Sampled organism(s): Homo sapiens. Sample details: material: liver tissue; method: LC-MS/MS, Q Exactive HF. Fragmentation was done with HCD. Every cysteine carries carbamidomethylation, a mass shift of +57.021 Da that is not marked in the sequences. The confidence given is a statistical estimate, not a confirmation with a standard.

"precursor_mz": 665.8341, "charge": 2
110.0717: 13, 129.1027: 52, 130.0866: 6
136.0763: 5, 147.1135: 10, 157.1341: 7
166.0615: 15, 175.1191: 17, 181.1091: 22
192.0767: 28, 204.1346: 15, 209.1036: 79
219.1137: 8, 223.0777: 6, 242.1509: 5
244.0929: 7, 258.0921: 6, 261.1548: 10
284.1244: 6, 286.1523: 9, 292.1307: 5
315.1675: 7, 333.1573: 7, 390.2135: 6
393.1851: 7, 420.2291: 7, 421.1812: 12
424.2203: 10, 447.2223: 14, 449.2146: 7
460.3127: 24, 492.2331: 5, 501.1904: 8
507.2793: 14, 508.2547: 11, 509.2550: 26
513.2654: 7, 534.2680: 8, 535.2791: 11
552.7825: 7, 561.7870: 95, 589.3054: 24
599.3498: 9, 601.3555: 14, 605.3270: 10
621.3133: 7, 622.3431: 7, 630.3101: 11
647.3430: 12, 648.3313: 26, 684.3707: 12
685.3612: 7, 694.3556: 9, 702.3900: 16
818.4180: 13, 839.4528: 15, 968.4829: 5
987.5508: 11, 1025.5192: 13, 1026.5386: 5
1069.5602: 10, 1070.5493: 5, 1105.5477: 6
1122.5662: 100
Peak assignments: y1 +R = 175.1191, y4 +GAS = 390.2135, y6 +AQ = 589.3054, y7 +L = 702.3900, y8 +H = 839.4528, y8(2+) = 420.2291, y9 +E = 968.4829, y10 +G = 1025.5192, y10(2+) = 513.2654, y11 +P = 1122.5662, y11(2+) = 561.7870, y12(2+) +H = 630.3101, b2 +AH = 209.1036, y6-H2O(2+) = 286.1523, y7-NH3 = 685.3612, y11-NH3 = 1105.5477, y11-H2O(2+) = 552.7825, y12-H2O(2+) = 621.3133, a2 = 181.1091, internal-PGE = 284.1244, internal-HPGE = 421.1812, internal-PGEHL = 534.2680, immonium H = 110.0717
Peptide: AHPGEHLAQGASR (prob. 99%)
PTMs: none; Monoisotopic mass: 1329.6538 Da; Precursor error: -0.1 ppm; Share of listed intensity explained: 51%; Backbone bonds with an ion: 9 of 12; Source protein: Macrophage receptor MARCO (MARCO, Q9UEW3); Order not fixed by the main ion series: A8-Q9, G10-S12